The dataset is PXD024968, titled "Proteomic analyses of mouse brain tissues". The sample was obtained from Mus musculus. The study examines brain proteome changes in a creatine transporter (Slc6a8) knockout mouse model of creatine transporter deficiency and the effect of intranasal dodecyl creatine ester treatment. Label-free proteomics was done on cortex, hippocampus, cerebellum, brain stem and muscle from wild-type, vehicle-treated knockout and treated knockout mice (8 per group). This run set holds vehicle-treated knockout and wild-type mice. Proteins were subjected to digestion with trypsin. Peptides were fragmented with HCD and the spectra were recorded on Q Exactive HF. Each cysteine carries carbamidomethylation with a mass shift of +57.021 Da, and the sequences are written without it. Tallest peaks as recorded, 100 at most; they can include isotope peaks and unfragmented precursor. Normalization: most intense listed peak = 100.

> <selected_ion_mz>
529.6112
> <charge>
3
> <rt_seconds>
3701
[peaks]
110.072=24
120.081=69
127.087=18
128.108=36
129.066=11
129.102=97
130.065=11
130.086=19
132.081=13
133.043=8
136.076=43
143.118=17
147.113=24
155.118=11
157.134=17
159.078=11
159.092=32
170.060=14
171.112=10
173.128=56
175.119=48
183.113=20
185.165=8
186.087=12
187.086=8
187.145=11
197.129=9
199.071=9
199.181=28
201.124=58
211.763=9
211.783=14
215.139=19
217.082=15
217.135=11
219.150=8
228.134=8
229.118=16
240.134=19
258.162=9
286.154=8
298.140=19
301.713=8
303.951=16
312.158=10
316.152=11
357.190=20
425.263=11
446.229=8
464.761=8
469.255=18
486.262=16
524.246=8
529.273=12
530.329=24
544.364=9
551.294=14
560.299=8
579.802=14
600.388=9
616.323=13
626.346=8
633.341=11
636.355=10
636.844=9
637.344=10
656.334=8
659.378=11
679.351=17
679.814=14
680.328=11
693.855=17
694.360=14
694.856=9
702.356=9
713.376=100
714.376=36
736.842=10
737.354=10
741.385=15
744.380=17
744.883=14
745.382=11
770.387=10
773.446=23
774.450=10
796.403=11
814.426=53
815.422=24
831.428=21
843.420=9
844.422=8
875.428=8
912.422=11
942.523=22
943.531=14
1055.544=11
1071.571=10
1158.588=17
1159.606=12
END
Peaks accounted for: y5 = 713.376, Imm-F = 120.081, b2 = 201.124, a2 = 173.128, y6 = 814.426, y1 = 175.119, y5 13C = 714.376, y6 13C = 815.422, y7 = 942.523, y5++ = 357.190, b2-H2O = 183.113, b3-H2O = 298.140, y3 = 469.255, y12++ = 744.380, y11++ = 693.855, y9 = 1158.588, b9++ = 486.262, y9++ = 579.802, y12++ 13C = 744.883, y11++ 13C = 694.360, y7 13C = 943.531, y4 = 616.323, y6-H2O = 796.403, b3 = 316.152, y12++ 13C2 = 745.382, y10++ = 636.355, y8 = 1071.571, y11++ 13C2 = 694.856
Leading candidate: VTDLSEKTPFFFR [99%]
Error: -1.4 ppm | Intensity explained: 41% | Backbone bonds with an ion: 11 of 12 | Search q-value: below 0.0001 | Source protein: Titin (Ttn, A2ASS6) | Protein positions: 29215-29227 | Organism: Mus musculus | Residues the ladder does not order: none